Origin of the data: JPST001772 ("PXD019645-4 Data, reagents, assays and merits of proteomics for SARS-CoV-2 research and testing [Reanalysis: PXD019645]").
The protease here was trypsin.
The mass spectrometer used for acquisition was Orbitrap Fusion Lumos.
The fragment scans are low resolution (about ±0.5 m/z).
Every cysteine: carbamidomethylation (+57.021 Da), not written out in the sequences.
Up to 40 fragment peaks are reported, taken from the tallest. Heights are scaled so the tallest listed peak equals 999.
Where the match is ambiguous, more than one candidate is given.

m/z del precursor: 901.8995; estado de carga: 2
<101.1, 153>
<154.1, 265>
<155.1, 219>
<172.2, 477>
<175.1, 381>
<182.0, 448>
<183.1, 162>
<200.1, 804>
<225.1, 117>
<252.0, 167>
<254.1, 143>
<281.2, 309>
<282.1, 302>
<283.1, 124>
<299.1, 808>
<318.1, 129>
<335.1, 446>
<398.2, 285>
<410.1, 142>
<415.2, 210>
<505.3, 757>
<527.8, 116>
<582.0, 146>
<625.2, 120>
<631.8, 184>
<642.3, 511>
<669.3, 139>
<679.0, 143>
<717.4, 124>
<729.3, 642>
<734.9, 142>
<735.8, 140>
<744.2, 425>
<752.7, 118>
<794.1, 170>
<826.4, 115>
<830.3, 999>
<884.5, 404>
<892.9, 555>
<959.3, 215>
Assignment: QAVQNGDMETSHGICR [99%]
PTMs: only the fixed ones; Formula: C70H115N25O27S2; Theoretical neutral mass: 1801.7836 Da; Precursor mass error: +0.5 ppm; Explained intensity: 68%; Bond coverage: 10 of 15; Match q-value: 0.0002; Stretches of unproven order: Q1-A2, Q4-N5, G6-M8, G13-I14
Explained peaks:
101.1  a1
172.2  a2
175.1  y1
182.0  b2-18
200.1  b2
281.2  b3-18
299.1  b3
318.1  y2-17
335.1  y2
410.1  b4-17
505.3  y4
625.2  y5-17
631.8  y11(2+)
642.3  y5
729.3  y6
734.9  b14(2+)
826.4  b8-18
830.3  y7
892.9  precursor-18(2+)
959.3  y8